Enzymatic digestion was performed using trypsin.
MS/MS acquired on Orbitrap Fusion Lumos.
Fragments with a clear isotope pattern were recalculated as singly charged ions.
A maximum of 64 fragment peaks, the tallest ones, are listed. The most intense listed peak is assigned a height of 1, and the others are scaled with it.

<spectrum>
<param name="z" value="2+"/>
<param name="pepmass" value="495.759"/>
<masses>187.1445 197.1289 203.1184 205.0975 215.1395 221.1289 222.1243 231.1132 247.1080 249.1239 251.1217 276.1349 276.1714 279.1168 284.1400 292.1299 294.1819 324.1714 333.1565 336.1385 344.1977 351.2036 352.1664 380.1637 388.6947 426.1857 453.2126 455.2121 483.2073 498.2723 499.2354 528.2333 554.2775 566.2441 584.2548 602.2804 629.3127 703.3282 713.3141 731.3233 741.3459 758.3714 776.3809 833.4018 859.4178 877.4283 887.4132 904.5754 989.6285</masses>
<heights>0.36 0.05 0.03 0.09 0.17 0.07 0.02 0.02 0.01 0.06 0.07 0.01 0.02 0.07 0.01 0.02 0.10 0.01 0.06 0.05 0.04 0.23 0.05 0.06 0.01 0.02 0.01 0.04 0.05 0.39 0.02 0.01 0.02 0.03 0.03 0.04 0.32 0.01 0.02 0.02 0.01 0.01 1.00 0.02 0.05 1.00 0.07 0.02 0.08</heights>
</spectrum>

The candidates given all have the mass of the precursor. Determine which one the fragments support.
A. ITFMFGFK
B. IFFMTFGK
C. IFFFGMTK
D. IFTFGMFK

ITFMFGFK, choice A.

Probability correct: 99%
Assigned peaks: 187.1445 = a2, 197.1289 = b2-H2O, 205.0975 = int. FG, 215.1395 = b2, 221.1289 = int. TF-CO, 231.1132 = int. TF-H2O, 249.1239 = int. TF, 251.1217 = int. FM-CO, 276.1714 = y2-H2O, 279.1168 = int. FM, 294.1819 = y2, 336.1385 = int. MFG, 344.1977 = b3-H2O, 351.2036 = y3, 352.1664 = int. FGF, 380.1637 = int. TFM, 388.6947 = y6++, 426.1857 = int. FMF, 483.2073 = int. FMFG, 498.2723 = y4, 629.3127 = y5, 776.3809 = y6, 859.4178 = y7-H2O, 877.4283 = y7